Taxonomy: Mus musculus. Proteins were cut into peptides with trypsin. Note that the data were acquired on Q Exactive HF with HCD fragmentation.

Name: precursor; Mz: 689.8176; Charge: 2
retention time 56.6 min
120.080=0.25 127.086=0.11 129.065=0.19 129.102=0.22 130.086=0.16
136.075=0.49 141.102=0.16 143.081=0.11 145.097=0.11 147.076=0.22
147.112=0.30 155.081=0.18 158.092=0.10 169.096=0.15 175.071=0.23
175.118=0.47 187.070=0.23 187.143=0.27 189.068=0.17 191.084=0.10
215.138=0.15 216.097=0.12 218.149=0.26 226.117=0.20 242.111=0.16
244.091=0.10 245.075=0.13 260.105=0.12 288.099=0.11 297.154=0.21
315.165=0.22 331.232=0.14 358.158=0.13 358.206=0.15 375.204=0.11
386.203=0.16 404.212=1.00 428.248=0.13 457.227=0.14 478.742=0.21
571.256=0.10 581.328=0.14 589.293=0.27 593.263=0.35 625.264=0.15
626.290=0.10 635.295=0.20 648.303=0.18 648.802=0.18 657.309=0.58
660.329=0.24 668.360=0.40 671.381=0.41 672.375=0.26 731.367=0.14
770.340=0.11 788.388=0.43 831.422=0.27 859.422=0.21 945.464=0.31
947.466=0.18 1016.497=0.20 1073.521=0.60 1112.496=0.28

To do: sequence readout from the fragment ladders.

Precursor m/z 689.8176, charge 2+, neutral mass 1377.621 Da.

y series, C-terminal end first, starting from the mass of water plus a proton (19.018):
y1 147.112: +128.094 = K
y2 218.149: +71.037 = A
y3 331.232: +113.083 = L/I
y5 581.328: +250.096 = perhaps S + Y (order unknown)
y6 668.360: +87.032 = S
y7 831.422: +163.062 = Y
y8 945.464: +114.042 = N
y9 1016.497: +71.033 = A
y10 1073.521: +57.024 = G
From the last y ion up to MH+: 305.11 = an unread stretch

Combined: [gap 305.11]GANYS[gap 250.096]LAK. These steps give only the mass of each gap. Mass does not tell L from I, so L stands for either.

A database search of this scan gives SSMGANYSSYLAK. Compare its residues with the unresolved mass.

Gap 305.11 -> SSM (305.105)
Gap 250.096 -> SY (250.095)
Calculated mass 1377.623 Da; observed 1377.621 Da.

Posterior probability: 99%
Peaks accounted for: 147.11 (y1) | 218.15 (y2) | 331.23 (y3) | 581.33 (y5) | 668.36 (y6) | 831.42 (y7) | 945.46 (y8) | 1016.50 (y9) | 1073.52 (y10) | 175.07 (b2) | 129.10 (y1-H2O) | 130.09 (y1-NH3) | 288.10 (b3-H2O) | 147.08 (a2) | 260.11 (int MGA) | 136.08 (Y immonium)